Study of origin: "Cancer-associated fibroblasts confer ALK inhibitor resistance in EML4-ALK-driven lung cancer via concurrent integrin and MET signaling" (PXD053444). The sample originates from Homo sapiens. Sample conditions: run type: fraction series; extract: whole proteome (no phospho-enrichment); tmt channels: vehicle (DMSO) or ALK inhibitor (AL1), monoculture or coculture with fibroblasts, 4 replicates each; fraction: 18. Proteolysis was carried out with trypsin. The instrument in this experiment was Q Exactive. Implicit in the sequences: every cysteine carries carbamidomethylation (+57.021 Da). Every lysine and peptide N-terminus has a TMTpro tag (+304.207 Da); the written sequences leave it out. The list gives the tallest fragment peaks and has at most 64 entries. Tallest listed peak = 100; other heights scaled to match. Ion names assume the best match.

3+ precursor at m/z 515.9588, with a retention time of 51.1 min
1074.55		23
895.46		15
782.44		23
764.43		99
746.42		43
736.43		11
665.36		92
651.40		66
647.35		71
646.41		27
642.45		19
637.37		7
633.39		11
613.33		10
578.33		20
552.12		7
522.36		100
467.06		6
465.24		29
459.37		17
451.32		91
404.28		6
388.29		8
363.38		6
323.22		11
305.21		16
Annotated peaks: intact tag 305.21 | y1 451.32 | b1 465.24 | y2 522.36 | b2 578.33 | y3-H2O 633.39 | a3 637.37 | b3-H2O 647.35 | y3 651.40 | b3 665.36 | a4 736.43 | b4-H2O 746.42 | b4 764.43 | y4 782.44 | b5 895.46
Sequences that fit:
1. CLSVMEAK (prob. 0.99)
Molecular formula: C54[13C]14H118N12[15N]4O19S2
Calculated monoisotopic mass: 1544.8552 Da
Mass error: -0.4 ppm
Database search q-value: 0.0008
Taxon: Homo sapiens
Measured neutral mass: 1544.855 Da
Residues the ladder does not order: none